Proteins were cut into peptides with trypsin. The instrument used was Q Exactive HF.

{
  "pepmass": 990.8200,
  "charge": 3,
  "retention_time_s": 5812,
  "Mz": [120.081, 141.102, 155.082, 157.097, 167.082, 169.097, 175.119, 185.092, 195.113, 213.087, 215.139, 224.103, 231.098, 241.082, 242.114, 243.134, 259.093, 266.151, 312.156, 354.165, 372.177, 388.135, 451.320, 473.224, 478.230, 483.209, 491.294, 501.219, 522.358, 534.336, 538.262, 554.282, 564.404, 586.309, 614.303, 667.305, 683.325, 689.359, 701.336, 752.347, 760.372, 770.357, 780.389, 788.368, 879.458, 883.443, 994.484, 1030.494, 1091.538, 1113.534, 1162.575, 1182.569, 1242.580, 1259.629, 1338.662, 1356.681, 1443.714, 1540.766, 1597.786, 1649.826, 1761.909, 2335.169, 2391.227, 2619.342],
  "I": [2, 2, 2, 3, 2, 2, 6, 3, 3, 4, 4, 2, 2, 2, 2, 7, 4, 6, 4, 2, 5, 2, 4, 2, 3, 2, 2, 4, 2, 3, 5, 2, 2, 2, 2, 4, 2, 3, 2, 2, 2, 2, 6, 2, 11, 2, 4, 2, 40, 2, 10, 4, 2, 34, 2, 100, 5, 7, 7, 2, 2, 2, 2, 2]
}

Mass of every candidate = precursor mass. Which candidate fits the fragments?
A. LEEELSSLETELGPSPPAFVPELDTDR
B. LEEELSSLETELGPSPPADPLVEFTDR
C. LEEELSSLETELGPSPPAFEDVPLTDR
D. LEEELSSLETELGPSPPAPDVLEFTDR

Choose D, LEEELSSLETELGPSPPAPDVLEFTDR. Matching b and y ions: 15 for A, 18 for B, 15 for C and 20 for D.

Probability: 99%
Interpreted peaks:
mz,ion
120.08,imm. F
141.10,int PA-CO
155.08,int GP
157.10,int PS-CO
167.08,int PS-H2O
169.10,int PA
175.12,y1
185.09,int PS
195.11,int PP
213.09,int PD
215.14,a2
224.10,int GPS-H2O
231.10,int ET
241.08,int EE-H2O
242.11,int GPS
243.13,b2
259.09,int EE
266.15,int PPA
312.16,int PDV
354.17,b3-H2O
372.18,b3
388.14,int EEE
473.22,a4
478.23,int PPAPD
483.21,b4-H2O
501.22,b4
538.26,y4
554.28,int PDVLE
586.31,a5
614.30,b5
667.31,y5
683.33,b6-H2O
701.34,b6
760.37,a7
770.36,b7-H2O
780.39,y6
788.37,b7
879.46,y7
883.44,b8-H2O
994.48,y8
1030.49,b9
1091.54,y9
1113.53,b10-H2O
1162.58,y10
1242.58,b11-H2O
1259.63,y11
1338.66,y12-H2O
1356.68,y12
1443.71,y13
1540.77,y14
1597.79,y15